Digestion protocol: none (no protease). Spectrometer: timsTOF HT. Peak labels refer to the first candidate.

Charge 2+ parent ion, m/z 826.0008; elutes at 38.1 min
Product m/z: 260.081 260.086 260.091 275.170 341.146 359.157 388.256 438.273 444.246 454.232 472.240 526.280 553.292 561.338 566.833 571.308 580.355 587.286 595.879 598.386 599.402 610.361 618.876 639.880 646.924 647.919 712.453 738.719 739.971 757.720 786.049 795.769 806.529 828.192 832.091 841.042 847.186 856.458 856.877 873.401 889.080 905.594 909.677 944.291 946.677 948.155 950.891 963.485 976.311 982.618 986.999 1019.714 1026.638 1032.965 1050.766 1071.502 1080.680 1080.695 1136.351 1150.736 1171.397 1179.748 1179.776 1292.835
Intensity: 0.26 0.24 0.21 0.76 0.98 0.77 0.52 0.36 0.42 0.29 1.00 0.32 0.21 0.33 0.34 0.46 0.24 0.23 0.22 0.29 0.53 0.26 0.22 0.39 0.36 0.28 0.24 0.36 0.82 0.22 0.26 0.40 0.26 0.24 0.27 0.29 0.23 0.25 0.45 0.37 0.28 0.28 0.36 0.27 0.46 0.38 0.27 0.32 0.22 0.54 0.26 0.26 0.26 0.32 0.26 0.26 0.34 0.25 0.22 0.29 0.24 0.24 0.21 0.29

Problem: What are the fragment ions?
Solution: 275.170 = y3 +AGK; 388.256 = y4 +I; 598.386 = y6 +PL; 1080.695 = y10; 1179.748 = y11 +V; 1292.835 = y12 +I; 646.924 = y12++; 739.971 = y14++ +SV; 260.086 = b3 +GDS; 359.157 = b4 +V; 472.240 = b5 +I; 571.308 = b6 +V; 341.146 = b4-H2O; 454.232 = b5-H2O; 553.292 = b6-H2O; 566.833 = b11-H2O++; 444.246 = a5; 438.273 = int. NPLI

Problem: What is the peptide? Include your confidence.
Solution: GDSVIVVLRNPLIAGK, almost certain